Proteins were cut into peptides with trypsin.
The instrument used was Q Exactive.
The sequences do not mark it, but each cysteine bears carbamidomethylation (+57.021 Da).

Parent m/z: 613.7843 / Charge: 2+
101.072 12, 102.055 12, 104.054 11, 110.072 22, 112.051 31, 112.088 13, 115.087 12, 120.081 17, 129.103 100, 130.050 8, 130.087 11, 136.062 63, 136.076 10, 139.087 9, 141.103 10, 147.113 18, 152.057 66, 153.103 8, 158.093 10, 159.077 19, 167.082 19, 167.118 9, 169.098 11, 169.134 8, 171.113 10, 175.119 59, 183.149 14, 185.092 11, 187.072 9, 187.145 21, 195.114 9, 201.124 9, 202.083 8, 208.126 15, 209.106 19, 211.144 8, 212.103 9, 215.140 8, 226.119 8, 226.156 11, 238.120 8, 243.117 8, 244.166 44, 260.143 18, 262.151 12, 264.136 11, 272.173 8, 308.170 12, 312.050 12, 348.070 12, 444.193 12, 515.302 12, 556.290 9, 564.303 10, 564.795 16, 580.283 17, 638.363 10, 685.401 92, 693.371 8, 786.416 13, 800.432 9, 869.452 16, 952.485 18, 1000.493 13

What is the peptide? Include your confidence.
KMS[Phospho]DPTLAQR
Estimated confidence: very high, 99%
Also possible: none

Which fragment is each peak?
685.401 y6, 175.119 y1, 260.143 b2, 564.795 prec-H3PO4++, 869.452 y8-H3PO4, 112.088 R-NH3 immonium, 1000.493 y9-H3PO4, 101.072 Q immonium, 444.193 b4-H3PO4, 104.054 M immonium, 158.093 y1-NH3, 800.432 y7, 243.117 b2-NH3

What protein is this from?
AAA family ATPase (NCU02420, V5IKK6), residues 422 to 431.

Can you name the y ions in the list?
y1, y6 and y7.